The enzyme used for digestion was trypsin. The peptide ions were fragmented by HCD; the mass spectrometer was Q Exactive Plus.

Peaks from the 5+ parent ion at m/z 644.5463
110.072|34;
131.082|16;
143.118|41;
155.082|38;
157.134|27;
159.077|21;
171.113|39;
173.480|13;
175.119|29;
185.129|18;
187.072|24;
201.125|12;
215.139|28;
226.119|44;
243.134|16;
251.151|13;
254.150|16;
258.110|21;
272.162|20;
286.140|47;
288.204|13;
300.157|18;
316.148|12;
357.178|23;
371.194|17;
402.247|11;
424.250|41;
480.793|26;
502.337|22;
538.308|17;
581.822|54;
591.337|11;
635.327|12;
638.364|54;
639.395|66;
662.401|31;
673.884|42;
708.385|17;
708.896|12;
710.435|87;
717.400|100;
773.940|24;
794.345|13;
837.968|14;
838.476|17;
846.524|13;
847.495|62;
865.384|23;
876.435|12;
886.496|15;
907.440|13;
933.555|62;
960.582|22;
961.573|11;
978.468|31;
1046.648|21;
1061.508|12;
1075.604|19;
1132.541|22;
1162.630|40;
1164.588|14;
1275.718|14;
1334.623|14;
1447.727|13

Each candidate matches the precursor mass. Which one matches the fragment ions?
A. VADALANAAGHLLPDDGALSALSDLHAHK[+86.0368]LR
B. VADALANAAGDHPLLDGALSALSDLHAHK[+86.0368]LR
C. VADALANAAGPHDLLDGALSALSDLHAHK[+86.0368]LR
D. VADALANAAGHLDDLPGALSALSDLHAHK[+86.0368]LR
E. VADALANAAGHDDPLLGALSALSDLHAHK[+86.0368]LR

D
Match counts for b and y ions: 22 for A, 22 for B, 22 for C, 25 for D and 22 for E.

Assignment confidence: 90%
Fragment assignments:
717.40 → y12++
710.44 → y5
639.40 → y4
847.50 → y6
581.82 → y9++
638.36 → y10++
286.14 → b3
226.12 → int. PGA
673.88 → y11++
143.12 → a2
424.25 → y6++
1162.63 → y9
171.11 → b2
155.08 → int. PG
110.07 → immonium H
175.12 → y1
157.13 → int. AL-CO
480.79 → y7++
773.94 → y13++
187.07 → int. AD
357.18 → b4
502.34 → y3
960.58 → y7
258.11 → int. ADA
159.08 → int. SA
272.16 → int. ALS
1075.60 → y8
185.13 → int. AL
300.16 → int. DAL
371.19 → int. ADAL
838.48 → y15++ isotope
708.39 → y12-H2O++
538.31 → y8++
254.15 → int. ALS-H2O
131.08 → int. SA-CO
886.50 → y16++
837.97 → y15++
1275.72 → y10
1447.73 → b15
251.15 → int. HL
288.20 → y2
201.13 → int. LS
591.34 → y16+++